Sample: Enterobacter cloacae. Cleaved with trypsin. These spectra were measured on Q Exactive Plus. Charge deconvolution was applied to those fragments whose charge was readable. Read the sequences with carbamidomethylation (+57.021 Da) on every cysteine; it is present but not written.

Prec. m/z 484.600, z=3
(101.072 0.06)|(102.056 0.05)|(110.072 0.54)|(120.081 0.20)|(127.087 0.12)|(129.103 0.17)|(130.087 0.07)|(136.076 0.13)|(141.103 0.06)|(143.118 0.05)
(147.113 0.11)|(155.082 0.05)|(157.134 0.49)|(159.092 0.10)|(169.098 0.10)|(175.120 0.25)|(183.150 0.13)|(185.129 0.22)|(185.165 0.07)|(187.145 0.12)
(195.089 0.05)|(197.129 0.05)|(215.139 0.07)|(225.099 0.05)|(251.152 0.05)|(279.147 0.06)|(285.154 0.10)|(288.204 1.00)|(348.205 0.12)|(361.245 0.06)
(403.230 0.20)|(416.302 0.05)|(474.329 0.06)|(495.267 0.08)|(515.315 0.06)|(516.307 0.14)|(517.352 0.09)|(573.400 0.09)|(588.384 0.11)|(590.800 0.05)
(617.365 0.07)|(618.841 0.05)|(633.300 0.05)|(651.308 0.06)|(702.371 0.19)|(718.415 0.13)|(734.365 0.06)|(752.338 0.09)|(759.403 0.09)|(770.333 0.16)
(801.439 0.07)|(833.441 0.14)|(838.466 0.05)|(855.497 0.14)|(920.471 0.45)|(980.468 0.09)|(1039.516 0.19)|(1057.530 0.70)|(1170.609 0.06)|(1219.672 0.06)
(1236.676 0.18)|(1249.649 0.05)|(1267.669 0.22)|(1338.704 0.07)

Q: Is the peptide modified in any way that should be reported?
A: Modifications to report: none.

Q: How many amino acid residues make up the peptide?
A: It contains 13 residues.

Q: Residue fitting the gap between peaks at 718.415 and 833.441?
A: A residue mass of 115.027, that of aspartate (D), matches the observed gap of 115.026.

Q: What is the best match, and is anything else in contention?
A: LAPIHSDTTLDIR (99%)

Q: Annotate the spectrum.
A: y1 (175.120), y2 (288.204), y3 (403.230), y5 (617.365), y6 (718.415), y7 (833.441), y8 (920.471), y9 (1057.530), y10 (1170.609), y11 (1267.669), y12 (1338.704), b2 (185.129), y9-18 (1039.516), y11-18 (1249.649), a2 (157.134), int. AP-28 (141.103), int. AP (169.098), int. TL-28 (187.145), int. TL-18 (197.129), int. TL (215.139), int. HS (225.099), int. IH (251.152), int. PIH (348.205), int. PIHSDT (651.308), Imm-H (110.072)

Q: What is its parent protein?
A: 2',3'-cyclic-nucleotide 2'-phosphodiesterase/3'-nucleotidase (HWQ14_02480, A0A7H8U9R9), residues 595 to 607.

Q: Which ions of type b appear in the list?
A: b2.